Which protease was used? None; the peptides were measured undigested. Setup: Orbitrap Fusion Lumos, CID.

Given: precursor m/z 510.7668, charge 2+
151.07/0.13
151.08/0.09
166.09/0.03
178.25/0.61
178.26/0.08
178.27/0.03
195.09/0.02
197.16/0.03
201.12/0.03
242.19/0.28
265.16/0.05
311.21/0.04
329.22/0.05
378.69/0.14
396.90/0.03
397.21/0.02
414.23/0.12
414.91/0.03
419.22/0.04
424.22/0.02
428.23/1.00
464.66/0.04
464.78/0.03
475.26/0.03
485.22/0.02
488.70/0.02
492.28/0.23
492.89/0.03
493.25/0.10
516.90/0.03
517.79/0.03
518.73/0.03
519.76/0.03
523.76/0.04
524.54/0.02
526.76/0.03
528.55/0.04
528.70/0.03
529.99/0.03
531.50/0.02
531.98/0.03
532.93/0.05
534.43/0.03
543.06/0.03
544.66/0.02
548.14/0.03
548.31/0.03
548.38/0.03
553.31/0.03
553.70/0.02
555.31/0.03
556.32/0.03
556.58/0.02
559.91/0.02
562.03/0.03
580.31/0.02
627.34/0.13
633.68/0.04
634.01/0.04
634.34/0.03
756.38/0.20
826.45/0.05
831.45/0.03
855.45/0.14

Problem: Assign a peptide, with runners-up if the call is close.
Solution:
1. GHRYIEVF, probability 0.98

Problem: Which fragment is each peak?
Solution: 166.09: y(1), 195.09: b(2), 265.16: y(2), 378.69: b(6)++, 419.22: b(7)-H2O++, 428.23: b(7)++, 627.34: b(5), 756.38: b(6), 826.45: y(6), 855.45: b(7)